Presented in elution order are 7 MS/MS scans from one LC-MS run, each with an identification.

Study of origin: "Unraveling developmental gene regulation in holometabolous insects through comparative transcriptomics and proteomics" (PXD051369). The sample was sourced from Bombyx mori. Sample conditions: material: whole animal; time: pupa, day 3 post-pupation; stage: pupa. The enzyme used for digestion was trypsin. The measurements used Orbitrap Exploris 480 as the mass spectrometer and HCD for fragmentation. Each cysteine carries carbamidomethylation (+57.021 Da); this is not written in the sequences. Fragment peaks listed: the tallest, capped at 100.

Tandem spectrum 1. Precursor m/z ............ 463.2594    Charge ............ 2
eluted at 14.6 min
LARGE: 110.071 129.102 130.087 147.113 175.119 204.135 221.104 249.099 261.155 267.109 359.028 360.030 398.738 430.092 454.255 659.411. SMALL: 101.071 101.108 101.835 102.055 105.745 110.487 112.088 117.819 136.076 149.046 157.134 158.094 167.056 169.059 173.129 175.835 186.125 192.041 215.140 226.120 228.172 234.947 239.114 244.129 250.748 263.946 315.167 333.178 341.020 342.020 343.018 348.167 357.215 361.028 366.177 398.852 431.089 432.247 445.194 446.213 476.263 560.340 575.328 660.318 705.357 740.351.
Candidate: EHVKVEGK (prob. 99%)
What each peak is: y1 = 147.113; y2 = 204.135; y3 = 333.178; y4 = 432.247; y5 = 560.340; y6 = 659.411; y7++ = 398.738; b2 = 267.109; b3 = 366.177; y1-H2O = 129.102; y1-NH3 = 130.087; y2-H2O = 186.125; y3-H2O = 315.167; b2-H2O = 249.099; b3-H2O = 348.167; b4-H2O = 476.263; b5-H2O = 575.328; b6-NH3 = 705.357; a1 = 102.055; a2 = 239.114; precursor-H2O++ = 454.255; internal-VK = 228.172; internal-KVE = 357.215; immonium K = 101.108; immonium H = 110.071

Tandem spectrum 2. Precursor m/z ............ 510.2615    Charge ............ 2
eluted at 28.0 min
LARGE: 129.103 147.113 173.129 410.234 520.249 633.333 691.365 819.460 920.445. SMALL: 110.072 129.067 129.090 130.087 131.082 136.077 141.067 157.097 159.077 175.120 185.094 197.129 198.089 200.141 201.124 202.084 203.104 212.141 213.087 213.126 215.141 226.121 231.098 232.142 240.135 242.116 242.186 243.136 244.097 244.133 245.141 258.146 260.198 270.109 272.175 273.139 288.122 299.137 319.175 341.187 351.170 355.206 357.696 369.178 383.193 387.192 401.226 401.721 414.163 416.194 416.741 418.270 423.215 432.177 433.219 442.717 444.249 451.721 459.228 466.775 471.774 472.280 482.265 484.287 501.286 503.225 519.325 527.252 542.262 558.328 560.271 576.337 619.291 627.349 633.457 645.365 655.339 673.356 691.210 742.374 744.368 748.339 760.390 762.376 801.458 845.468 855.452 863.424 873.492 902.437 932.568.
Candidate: VGTEISNSGR (prob. 99%)
What each peak is: y1 = 175.120; y2 = 232.142; y3 = 319.175; y4 = 433.219; y5 = 520.249; y6 = 633.333; y7 = 762.376; y8 = 863.424; y9 = 920.445; b2 = 157.097; b3 = 258.146; b4 = 387.192; y4-NH3 = 416.194; y5-NH3 = 503.225; y7-H2O = 744.368; y8-H2O++ = 423.215; y9-H2O = 902.437; y9-H2O++ = 451.721; b3-H2O = 240.135; b4-H2O = 369.178; b5-H2O = 482.265; a2 = 129.103; internal-GTE-H2O = 270.109; internal-GTE = 288.122
Another precursor seems to contribute: SLKDGTGTIK (2+), giving y1 = 147.113; b2 = 201.124; y2 = 260.198; y4 = 418.270; b4 = 444.249; y6 = 576.337; y7 = 691.365; b8 = 760.390; y8 = 819.460

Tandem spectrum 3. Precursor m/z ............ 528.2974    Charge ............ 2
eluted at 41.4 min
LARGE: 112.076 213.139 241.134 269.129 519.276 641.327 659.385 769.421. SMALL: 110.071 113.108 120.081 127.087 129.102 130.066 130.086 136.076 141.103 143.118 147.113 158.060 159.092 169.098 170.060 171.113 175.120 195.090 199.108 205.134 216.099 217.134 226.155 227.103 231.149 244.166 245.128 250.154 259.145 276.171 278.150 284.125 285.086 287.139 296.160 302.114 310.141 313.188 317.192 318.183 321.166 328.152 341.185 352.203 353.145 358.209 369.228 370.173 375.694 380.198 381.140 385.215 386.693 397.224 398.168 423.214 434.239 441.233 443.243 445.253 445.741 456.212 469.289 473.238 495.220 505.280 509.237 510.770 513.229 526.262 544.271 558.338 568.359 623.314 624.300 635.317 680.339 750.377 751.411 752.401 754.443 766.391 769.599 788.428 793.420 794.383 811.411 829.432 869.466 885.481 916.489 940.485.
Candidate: VAPETLQAAR (prob. 99%)
What each peak is: y1 = 175.120; y3 = 317.192; y4 = 445.253; y5 = 558.338; y6 = 659.385; y7 = 788.428; y8 = 885.481; y8++ = 443.243; b2 = 171.113; y8-H2O++ = 434.239; b3-H2O = 250.154; a2 = 143.118

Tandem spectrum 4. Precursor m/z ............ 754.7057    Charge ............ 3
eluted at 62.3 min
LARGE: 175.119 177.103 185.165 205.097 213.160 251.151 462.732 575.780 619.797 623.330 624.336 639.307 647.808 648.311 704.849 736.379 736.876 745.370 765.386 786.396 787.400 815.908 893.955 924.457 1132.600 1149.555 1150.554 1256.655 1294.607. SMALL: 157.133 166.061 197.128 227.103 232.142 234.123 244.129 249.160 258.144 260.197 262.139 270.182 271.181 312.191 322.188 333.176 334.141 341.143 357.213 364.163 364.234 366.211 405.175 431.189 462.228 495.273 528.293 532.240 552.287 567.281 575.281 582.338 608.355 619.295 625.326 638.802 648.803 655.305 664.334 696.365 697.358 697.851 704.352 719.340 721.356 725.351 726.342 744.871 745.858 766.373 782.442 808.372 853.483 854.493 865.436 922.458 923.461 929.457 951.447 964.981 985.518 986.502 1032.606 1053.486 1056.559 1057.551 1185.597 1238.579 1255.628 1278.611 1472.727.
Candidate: GFEAAGVTGPGGEPVKGSPYAADK (prob. 99%)
What each peak is: y2 = 262.139; y3 = 333.176; y5 = 567.281; y6 = 664.334; y8 = 808.372; y11 = 1132.600; y15 = 1472.727; y15++ = 736.876; y16++ = 765.386; y17++ = 815.908; y18++ = 865.436; y19++ = 893.955; y20++ = 929.457; y21++ = 964.981; b2 = 205.097; b3 = 334.141; b4 = 405.175; y2-H2O = 244.129; b16-NH3++ = 719.340; a2 = 177.103; internal-GVT = 258.144; internal-PGGE = 341.143

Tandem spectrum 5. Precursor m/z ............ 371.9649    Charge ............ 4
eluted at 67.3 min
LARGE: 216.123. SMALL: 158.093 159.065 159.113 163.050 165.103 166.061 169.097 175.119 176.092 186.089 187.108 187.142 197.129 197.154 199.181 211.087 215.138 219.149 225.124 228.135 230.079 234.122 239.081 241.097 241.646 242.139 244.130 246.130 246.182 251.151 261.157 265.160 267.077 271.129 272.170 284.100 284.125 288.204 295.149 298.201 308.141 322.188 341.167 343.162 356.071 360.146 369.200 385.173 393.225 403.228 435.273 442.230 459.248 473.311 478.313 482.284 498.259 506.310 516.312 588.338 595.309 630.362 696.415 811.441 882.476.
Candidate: LHAALPADTLLGHR (prob. 99%)
What each peak is: y1 = 175.119; y3 = 369.200; y4 = 482.284; y4++ = 241.646; y6 = 696.415; y7 = 811.441; y8 = 882.476; b2 = 251.151; b3 = 322.188; b4 = 393.225; b5 = 506.310; y1-NH3 = 158.093; y2-NH3 = 295.149; a5 = 478.313

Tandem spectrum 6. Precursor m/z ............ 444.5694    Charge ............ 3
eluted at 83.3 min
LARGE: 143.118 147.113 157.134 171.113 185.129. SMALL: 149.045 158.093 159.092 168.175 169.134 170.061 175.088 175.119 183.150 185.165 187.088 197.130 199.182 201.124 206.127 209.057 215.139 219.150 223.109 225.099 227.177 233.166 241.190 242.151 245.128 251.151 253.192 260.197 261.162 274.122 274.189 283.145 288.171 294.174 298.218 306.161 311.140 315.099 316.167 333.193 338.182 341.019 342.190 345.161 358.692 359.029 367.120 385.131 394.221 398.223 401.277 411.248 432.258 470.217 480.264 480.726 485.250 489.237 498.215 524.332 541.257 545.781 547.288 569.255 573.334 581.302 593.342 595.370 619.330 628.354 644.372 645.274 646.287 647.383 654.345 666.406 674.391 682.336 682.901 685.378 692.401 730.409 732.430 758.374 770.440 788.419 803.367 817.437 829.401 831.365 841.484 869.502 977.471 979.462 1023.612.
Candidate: AVALCSHLFWK (prob. 99%)
What each peak is: y1 = 147.113; y2 = 333.193; y3 = 480.264; y4 = 593.342; y5 = 730.409; y6 = 817.437; y7 = 977.471; y7++ = 489.237; y8++ = 545.781; y9++ = 581.302; b2 = 171.113; b3 = 242.151; y2-NH3 = 316.167; y7-NH3++ = 480.726; a2 = 143.118; internal-SHL = 338.182; internal-ALC = 345.161; internal-CSH-H2O = 367.120; internal-CSH = 385.131; internal-HLF = 398.223; internal-SHLF = 485.250; internal-LCSH = 498.215; immonium W = 159.092

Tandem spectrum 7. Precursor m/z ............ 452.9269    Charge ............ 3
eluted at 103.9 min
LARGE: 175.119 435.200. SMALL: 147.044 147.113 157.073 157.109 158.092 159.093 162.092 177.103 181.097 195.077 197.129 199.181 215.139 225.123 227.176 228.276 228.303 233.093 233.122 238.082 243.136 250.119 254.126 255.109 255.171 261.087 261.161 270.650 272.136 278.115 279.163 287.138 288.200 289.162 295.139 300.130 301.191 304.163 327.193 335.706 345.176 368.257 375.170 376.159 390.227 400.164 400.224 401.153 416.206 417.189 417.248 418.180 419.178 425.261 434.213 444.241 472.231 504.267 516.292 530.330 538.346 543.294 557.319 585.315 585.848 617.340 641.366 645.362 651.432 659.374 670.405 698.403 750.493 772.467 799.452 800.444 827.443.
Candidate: WRELLELLER (prob. 99%)
What each peak is: y1 = 175.119; y2 = 304.163; y3 = 417.248; y4 = 530.330; y5 = 659.374; y9++ = 585.848; b3 = 472.231; b4 = 585.315; b5 = 698.403; b6 = 827.443; y1-H2O = 157.109; y1-NH3 = 158.092; y2-NH3 = 287.138; y3-NH3 = 400.224; y5-H2O = 641.366; a3 = 444.241; a4 = 557.319; a5 = 670.405; a6 = 799.452; internal-LL-CO = 199.181; internal-EL-CO = 215.139; internal-EL-H2O = 225.123; internal-LL = 227.176; internal-EL = 243.136; immonium W = 159.093